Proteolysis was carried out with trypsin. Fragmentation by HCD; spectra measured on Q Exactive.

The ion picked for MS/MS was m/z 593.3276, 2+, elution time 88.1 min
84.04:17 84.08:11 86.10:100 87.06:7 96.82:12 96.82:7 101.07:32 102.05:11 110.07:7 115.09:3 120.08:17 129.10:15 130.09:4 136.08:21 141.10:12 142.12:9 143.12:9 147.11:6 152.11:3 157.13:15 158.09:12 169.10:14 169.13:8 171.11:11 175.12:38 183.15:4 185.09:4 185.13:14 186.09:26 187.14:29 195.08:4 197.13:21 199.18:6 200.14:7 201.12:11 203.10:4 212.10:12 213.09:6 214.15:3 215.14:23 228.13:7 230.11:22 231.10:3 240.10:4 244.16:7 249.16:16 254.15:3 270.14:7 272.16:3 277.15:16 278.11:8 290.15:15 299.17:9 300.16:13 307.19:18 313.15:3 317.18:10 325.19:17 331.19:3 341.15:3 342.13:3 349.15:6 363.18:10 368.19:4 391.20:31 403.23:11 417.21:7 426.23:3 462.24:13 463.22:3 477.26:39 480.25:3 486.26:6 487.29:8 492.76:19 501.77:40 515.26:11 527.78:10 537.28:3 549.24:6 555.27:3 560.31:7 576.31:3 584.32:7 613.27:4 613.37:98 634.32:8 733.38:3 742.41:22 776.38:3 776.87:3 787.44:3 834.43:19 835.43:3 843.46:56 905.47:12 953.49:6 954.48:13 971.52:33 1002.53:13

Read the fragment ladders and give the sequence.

Precursor (2+) at m/z 593.3276: neutral mass 1184.641 Da.

The y series is read from the C-terminus and starts from water plus a proton (19.018):
y1 175.12: +156.10 = R
y2 290.15: +115.03 = D
y3 403.23: +113.08 = L/I
y5 613.37: +210.14 = a gap that could be L/I + P
y6 742.41: +129.04 = E
y7 843.46: +101.05 = T
y8 971.52: +128.06 = Q
MH+ minus the last y ion: 214.13 = a gap that could be L/I + T

From these steps alone: <gap 214.13>QTE<gap 210.14>LDR. Read L as L or I.

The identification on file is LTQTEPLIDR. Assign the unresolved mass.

- LT: calculated 214.132, observed 214.13
- PL: calculated 210.137, observed 210.14
The peptide's calculated mass is 1184.640 Da.

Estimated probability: 0.99
Annotated peaks:
- 84.04: immonium E-H2O
- 86.10: immonium L/I
- 101.07: immonium Q
- 102.05: immonium E
- 158.09: y1-NH3
- 175.12: y1
- 187.14: a2
- 197.13: b2-H2O
- 203.10: internal TE-CO
- 212.10: internal TQ-H2O
- 213.09: internal TE-H2O
- 215.14: b2
- 230.11: internal TQ
- 231.10: internal TE
- 290.15: y2
- 307.19: y5 2+
- 325.19: b3-H2O
- 403.23: y3
- 426.23: b4-H2O
- 477.26: y8-H2O 2+
- 486.26: y8 2+
- 527.78: y9-H2O 2+
- 555.27: b5-H2O
- 584.32: precursor-H2O 2+
- 613.37: y5
- 742.41: y6
- 843.46: y7
- 971.52: y8